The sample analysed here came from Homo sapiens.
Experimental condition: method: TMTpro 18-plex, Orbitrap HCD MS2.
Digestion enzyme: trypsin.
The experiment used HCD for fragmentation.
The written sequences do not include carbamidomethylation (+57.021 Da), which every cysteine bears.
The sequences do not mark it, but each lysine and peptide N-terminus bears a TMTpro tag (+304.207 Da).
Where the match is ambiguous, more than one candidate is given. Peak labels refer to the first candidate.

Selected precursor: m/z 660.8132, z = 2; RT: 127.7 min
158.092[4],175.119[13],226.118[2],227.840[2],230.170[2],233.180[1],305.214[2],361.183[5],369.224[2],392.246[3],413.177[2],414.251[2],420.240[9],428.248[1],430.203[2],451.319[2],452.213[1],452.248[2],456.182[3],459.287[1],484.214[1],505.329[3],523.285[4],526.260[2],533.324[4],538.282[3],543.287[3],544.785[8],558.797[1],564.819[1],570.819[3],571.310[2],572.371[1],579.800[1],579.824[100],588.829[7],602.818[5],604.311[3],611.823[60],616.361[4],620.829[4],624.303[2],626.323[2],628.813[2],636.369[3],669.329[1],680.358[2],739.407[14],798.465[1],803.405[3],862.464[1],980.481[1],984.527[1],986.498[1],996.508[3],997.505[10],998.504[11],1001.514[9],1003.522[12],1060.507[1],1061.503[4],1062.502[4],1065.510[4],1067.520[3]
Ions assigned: {"611.823": "precursor-98(2+)", "175.119": "y1", "420.240": "b1", "361.183": "y3", "533.324": "b2", "158.092": "y1-17", "616.361": "b3-64", "803.405": "y7-98", "543.287": "y5-98", "392.246": "a1", "505.329": "a2", "628.813": "precursor-64(2+)", "430.203": "y4-98", "680.358": "b3", "305.214": "tag ion", "862.464": "b5-98"}
Best match: DLM[+15.9949]LS[+79.9663]GER (prob. 0.99)
Molecular formula: C45[13C]7H91N12[15N]2O21PS
Monoisotopic mass: 1319.6117 Da
Mass error: +0.1 ppm
Intensity explained: 32%
Bonds covered: 5 of 7
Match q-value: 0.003
Protein: Breast cancer type 1 susceptibility protein (BRCA1, P38398)
Protein's organism: Homo sapiens
Precursor neutral mass: 1319.612 Da
Order taken from the database: L4-S5, G6-E7